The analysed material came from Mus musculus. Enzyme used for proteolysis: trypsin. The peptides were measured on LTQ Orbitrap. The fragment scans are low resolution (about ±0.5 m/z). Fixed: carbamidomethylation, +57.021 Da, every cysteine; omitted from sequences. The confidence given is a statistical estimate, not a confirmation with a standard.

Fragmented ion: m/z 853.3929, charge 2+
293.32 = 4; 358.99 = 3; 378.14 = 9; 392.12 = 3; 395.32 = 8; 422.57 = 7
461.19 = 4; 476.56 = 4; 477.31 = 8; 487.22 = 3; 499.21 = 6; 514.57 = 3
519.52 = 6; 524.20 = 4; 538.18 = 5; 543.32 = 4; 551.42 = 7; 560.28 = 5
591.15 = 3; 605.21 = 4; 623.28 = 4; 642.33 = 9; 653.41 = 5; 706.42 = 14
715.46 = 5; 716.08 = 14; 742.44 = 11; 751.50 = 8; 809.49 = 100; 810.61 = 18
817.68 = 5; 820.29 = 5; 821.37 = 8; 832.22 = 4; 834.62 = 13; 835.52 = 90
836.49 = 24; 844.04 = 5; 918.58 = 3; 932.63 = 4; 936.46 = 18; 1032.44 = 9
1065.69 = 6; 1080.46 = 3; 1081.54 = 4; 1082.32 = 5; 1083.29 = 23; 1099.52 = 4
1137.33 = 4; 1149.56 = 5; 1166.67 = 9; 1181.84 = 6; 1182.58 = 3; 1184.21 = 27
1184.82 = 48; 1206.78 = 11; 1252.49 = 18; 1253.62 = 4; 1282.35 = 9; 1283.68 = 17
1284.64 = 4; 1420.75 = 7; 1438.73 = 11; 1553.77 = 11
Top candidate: GFAFVTFDDHDSVDK[+6.0201]
Conf.: 99%
Modifications: a heavy SILAC label on K15
Intensity explained: 36%
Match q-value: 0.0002
Stretches of unproven order: G1-F2, H10-D11, S12-V13
Fragment ions:
  706.42 y6
  821.37 y7
  936.46 y8
  1083.29 y9
  1184.82 y10
  1283.68 y11
  642.33 y11++
  716.08 y12++
  751.50 y13++
  623.28 b6
  1252.49 b11
  1438.73 b13
  1553.77 b14
  551.42 y5-H2O
  918.58 y8-H2O
  1166.67 y10-H2O
  1420.75 b13-H2O
  395.32 a4
  742.44 a7 or y13-H2O++
  1253.62 b11 13C
  1284.64 y11 13C